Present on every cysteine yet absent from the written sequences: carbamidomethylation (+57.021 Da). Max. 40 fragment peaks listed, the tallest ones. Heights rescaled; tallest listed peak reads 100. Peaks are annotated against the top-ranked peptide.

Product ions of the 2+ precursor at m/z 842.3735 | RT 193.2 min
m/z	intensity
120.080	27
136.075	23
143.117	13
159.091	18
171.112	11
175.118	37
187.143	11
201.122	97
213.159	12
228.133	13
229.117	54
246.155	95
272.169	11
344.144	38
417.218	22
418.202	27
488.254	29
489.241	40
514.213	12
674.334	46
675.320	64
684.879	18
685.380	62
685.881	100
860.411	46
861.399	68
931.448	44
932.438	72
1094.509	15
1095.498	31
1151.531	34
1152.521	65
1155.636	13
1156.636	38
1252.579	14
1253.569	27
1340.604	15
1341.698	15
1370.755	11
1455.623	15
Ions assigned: 175.118 -> y1 +R, 246.155 -> y2 +A, 418.202 -> y4 +GN(deam), 489.241 -> y5 +A, 675.320 -> y6 +W, 861.399 -> y7 +W, 932.438 -> y8 +A, 1095.498 -> y9 +Y, 1152.521 -> y10 +G, 1253.569 -> y11 +T, 1340.604 -> y12 +S, 1455.623 -> y13 +D, 229.117 -> b2 +DL, 344.144 -> b3 +D, 514.213 -> b5-18, 201.122 -> a2, 136.075 -> Y immonium, 159.091 -> W immonium
Interpretation: DLDSTGYAWWAGN(deam)AR - 0.98
Calculated monoisotopic mass: 1682.7325 Da
Neutral mass: 1682.732 Da
Residues the ladder does not order: D1-L2, G12-N13

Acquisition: Peptides were generated by digestion with trypsin. The spectra come from Q Exactive, and fragmentation was by HCD.